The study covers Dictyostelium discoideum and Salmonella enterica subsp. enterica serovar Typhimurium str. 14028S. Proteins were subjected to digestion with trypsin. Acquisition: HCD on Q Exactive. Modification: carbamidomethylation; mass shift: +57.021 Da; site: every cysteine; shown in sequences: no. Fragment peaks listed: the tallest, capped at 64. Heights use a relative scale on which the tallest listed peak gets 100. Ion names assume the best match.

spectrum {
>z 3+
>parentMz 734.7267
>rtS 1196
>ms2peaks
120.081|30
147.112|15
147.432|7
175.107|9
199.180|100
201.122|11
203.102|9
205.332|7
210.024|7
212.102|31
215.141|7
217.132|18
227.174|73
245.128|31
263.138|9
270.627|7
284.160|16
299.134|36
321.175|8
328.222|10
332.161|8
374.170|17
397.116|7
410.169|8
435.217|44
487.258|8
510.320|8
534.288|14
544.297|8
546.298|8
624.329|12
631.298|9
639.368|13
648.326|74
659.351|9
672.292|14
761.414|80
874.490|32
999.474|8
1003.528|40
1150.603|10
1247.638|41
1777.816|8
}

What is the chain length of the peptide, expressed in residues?
20 amino acid residues.

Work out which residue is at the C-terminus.
Lysine, K.

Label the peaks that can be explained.
147.112: y1 +K
321.175: y3 +SS
435.217: y4 +N
534.288: y5 +V
648.326: y6 +N
761.414: y7 +L
874.490: y8 +I
1003.528: y9 +E
1150.603: y10 +F
1247.638: y11 +P
624.329: y11++
227.174: b2 +LI
328.222: b3 +T
631.298: y6-NH3
510.320: b5-H2O
639.368: b6-H2O
199.180: a2
175.107: internal-TT-CO
201.122: internal-TV
203.102: internal-TT
212.102: internal-PN
217.132: internal-PF-CO
245.128: internal-PF
299.134: internal-PNS
332.161: internal-SPF
374.170: internal-PFE
672.292: internal-PNSPFE
120.081: imm. F

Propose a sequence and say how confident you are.
LITTVEPNSPFEILNVNSSK [0.99]

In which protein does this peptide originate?
Actin-binding protein F (abpF, Q54ET6, Dictyostelium discoideum), residues 1206 to 1225.

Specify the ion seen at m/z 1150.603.
m/z 1150.603 is labelled y10, which refers to the last 10 residues (FEILNVNSSK), charge 1+.

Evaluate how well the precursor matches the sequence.
m/z (calc) = 734.7266; error = +0.1 ppm.

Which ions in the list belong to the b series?
b2 and b3.